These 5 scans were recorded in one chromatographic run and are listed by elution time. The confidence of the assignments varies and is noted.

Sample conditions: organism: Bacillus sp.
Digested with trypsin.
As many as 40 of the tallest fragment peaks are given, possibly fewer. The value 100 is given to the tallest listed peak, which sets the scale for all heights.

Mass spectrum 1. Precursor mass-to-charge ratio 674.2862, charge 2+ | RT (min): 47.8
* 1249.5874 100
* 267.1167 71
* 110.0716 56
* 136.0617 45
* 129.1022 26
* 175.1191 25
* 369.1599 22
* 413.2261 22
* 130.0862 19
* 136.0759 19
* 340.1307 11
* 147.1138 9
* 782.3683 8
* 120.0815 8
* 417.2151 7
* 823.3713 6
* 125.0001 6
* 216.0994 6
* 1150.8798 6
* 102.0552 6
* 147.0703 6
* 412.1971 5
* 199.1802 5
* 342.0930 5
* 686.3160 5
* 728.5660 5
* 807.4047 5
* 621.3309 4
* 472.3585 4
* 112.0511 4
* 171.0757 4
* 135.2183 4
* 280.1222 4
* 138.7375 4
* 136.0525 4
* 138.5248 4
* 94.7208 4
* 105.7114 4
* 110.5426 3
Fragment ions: no assignments
Rank 1: not identified

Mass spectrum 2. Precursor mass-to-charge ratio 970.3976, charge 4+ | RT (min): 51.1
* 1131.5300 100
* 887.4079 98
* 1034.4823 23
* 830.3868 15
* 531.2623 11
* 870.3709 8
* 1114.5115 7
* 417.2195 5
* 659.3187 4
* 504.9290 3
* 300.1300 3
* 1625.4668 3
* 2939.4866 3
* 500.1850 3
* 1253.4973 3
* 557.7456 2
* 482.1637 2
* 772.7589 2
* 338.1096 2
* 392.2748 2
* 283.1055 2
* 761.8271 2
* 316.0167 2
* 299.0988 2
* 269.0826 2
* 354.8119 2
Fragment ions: no assignments
Rank 1: unknown

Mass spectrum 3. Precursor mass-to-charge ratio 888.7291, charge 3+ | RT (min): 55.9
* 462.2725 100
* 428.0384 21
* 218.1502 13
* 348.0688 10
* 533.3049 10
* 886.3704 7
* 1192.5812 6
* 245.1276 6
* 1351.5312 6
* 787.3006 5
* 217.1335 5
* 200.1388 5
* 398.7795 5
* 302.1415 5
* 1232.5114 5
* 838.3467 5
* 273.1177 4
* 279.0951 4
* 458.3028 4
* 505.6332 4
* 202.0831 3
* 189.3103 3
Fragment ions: no assignments
Rank 1: unknown

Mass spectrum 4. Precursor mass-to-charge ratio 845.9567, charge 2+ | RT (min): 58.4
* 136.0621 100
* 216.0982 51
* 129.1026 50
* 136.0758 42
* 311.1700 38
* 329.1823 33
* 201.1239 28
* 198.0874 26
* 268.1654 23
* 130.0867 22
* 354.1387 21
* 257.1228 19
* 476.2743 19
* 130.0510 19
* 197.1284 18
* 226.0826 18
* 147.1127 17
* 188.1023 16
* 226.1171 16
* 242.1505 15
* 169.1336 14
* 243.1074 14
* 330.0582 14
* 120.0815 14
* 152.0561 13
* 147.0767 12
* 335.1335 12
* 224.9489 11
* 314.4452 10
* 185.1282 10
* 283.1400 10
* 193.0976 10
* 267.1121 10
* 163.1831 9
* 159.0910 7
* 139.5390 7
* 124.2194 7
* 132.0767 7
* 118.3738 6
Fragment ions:
* 147.11 = y1 +K
* 476.27 = y4 +SEL
* 216.10 = b2 +NT
* 329.18 = b3 +I
* 129.10 = y1-H2O
* 130.09 = y1-NH3
* 198.09 = b2-H2O
* 311.17 = b3-H2O
* 188.10 = a2
Rank 1: NTILIMTSNVGASELK, 0.55 or other, 0.45

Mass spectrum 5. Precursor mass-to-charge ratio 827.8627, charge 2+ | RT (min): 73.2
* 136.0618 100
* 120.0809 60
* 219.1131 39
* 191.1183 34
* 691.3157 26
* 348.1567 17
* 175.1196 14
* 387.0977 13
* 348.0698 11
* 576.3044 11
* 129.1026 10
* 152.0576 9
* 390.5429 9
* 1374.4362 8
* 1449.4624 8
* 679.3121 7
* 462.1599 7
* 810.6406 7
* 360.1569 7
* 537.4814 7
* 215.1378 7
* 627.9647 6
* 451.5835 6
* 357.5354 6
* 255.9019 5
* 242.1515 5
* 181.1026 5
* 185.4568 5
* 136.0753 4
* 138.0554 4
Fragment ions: no assignments
Rank 1: no reliable match